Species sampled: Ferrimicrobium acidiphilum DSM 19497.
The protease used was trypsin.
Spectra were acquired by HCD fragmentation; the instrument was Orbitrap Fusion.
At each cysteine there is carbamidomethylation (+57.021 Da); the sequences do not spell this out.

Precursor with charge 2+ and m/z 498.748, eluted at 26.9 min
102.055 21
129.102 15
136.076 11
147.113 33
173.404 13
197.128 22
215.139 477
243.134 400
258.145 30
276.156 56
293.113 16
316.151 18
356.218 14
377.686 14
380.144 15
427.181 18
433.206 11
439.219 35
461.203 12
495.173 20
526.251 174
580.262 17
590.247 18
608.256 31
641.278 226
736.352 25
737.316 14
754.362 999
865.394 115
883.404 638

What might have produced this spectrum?
1. IELDSYEK | 99%

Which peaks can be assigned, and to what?
102.055	imm E
129.102	y1-H2O+
136.076	imm Y
147.113	y1+
215.139	a2+
243.134	b2+
258.145	y2-H2O+
276.156	y2+
293.113	internal-YE
316.151	internal-LDS
356.218	b3+
377.686	y6++
380.144	internal-SYE
439.219	y3+
495.173	internal-DSYE
526.251	y4+
641.278	y5+
736.352	y6-H2O+
754.362	y6+
865.394	y7-H2O+
883.404	y7+

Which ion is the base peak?
m/z 754.362 represents y6+, namely the last 6 residues (LDSYEK), charge 1+.